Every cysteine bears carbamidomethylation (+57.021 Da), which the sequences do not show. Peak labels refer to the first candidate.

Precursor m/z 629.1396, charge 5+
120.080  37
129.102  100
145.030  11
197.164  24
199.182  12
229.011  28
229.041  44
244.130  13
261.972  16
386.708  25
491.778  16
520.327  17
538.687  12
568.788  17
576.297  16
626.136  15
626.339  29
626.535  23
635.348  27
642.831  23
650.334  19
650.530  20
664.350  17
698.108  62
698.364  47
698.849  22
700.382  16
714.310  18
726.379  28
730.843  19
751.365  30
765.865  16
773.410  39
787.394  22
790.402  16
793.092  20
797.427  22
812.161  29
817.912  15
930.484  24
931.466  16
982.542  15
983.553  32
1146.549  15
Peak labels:
120.080 → imm F
386.708 → y6^2+
491.778 → y8^2+
520.327 → y4
635.348 → y5
664.350 → y11-H2O^2+
773.410 → y19^3+
982.542 → y8
Call: KLIPDSIGKDIEKACQSIYPLHDVFVR
Reliability: 60%
Measured neutral mass: 3140.662 Da

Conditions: Organism(s): Homo sapiens. The sample: material: frontal cortex; clinical group: Alzheimer's disease. Peptides were generated by digestion with Lys-N. Spectra were acquired by HCD fragmentation; the instrument was Orbitrap Eclipse.